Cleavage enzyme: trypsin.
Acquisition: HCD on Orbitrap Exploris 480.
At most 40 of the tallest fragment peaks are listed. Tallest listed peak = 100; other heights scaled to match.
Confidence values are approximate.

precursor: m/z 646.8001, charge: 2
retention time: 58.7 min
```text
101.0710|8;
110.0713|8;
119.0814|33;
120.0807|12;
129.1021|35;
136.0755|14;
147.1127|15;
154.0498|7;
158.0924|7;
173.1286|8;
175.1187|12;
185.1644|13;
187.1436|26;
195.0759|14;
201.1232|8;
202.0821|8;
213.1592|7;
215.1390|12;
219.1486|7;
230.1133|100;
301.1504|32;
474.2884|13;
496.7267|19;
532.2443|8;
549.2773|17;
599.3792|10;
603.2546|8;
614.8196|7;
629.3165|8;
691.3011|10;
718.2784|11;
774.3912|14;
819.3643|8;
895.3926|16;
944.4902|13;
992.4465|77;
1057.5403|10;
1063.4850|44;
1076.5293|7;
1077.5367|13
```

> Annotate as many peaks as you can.
y(1)+ = 147.1127 | y(5)+ = 691.3011 | y(7)+ = 895.3926 | y(8)+ = 992.4465 | y(8)++ = 496.7267 | y(9)+ = 1063.4850 | y(9)++ = 532.2443 | b(2)+ = 230.1133 | b(3)+ = 301.1504 | y(1)-H2O+ = 129.1021 | internal PGFWD = 603.2546 | internal PGFWDD = 718.2784 | imm Q = 101.0710 | imm F = 120.0807

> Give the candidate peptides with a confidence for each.
* TQAPGFWDDQK [0.99]